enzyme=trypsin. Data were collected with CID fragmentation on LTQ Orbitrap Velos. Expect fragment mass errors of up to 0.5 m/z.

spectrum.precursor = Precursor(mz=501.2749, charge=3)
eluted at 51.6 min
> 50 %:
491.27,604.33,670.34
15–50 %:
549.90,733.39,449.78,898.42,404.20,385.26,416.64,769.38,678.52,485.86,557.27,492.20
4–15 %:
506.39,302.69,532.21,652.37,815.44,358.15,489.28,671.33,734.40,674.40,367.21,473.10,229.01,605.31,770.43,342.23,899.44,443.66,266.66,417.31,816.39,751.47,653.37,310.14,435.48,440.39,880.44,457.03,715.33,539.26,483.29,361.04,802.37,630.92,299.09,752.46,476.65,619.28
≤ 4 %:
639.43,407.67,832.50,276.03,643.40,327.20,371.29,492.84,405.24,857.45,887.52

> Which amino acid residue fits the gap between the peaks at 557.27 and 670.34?
Peak-to-peak difference 113.07; matches leucine or isoleucine (L/I), residue mass 113.08.

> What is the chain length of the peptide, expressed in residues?
Number of residues: 13.

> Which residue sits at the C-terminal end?
Q = glutamine.

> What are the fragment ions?
y2+ (276.03), y3+ (404.20), y4+ (491.27), y5+ (604.33), y5++ (302.69), y6+ (733.39), y6++ (367.21), y7+ (832.50), y7++ (416.64), y11++ (630.92), b3+ (371.29), b5+ (557.27), b6+ (670.34), b7+ (769.38), b7++ (385.26), b8+ (898.42), b8++ (449.78), b9++ (506.39), b10++ (549.90), b12++ (678.52), y6-H2O++ (358.15), y7-NH3+ (815.44), b5-H2O+ (539.26), b6-H2O+ (652.37), b7-H2O+ (751.47), b8-H2O+ (880.44), y3+ iso1 (405.24), y4+ iso1 (492.20), y5+ iso1 (605.31), b6+ iso1 (671.33), y6+ iso1 (734.40), b7+ iso1 (770.43), y7-NH3+ iso1 (816.39), b8+ iso1 (899.44)

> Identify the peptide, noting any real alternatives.
LQESVIVEISKEQ 99%

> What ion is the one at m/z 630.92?
At m/z 630.92 the ion is y11++, which denotes the last 11 residues (ESVIVEISKEQ), charge 2+.

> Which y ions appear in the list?
y2, y3, y4, y5, y6, y7 and y11.